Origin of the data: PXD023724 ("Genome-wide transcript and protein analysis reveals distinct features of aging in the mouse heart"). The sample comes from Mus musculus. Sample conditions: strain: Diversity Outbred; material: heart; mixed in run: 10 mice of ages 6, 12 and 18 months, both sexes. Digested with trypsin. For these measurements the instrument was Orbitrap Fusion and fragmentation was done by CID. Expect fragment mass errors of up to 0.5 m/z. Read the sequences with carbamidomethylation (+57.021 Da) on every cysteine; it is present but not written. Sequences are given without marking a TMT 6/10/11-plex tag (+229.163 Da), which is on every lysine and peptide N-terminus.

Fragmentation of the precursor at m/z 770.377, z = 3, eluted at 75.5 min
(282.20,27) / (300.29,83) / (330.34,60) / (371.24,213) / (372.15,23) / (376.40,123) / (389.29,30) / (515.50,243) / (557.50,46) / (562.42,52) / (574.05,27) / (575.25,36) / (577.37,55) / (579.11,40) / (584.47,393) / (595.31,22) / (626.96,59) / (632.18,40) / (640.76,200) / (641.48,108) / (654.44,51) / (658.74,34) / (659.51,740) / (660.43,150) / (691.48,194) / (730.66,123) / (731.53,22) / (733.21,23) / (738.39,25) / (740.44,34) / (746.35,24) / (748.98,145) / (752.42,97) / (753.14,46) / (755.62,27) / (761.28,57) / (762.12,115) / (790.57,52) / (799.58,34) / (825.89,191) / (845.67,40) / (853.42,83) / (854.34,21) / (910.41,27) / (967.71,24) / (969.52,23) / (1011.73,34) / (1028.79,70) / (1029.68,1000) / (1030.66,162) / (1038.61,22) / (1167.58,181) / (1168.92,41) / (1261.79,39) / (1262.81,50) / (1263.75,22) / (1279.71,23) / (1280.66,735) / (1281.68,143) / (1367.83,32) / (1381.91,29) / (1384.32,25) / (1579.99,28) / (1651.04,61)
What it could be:
1. TMDEM[Oxidation]GQEIPSDAPWK - 75%
2. TM[Oxidation]DEMGQEIPSDAPWK - 20%
Same sequence; the site is what is uncertain.
Observed mass: 2308.109 Da
What each peak is (top candidate): 330.34 is y3 2+ | 376.40 is y1 | 515.50 is y7 2+ | 562.42 is y2 | 577.37 is b3 | 584.47 is b8 2+ | 640.76 is b9 2+ | 659.51 is y3 | 660.43 is y3 M+1 | 691.48 is y10-H2O 2+ | 730.66 is y4 | 731.53 is y4 M+1 | 790.57 is b12 2+ | 825.89 is b13 2+ | 845.67 is y5 | 853.42 is b5 | 854.34 is b5 M+1 | 910.41 is b6 | 967.71 is b15 2+ | 1011.73 is y7-H2O | 1029.68 is y7 | 1030.66 is y7 M+1 | 1038.61 is b7 | 1167.58 is b8 | 1280.66 is b9 | 1281.68 is b9 M+1 | 1381.91 is y10-H2O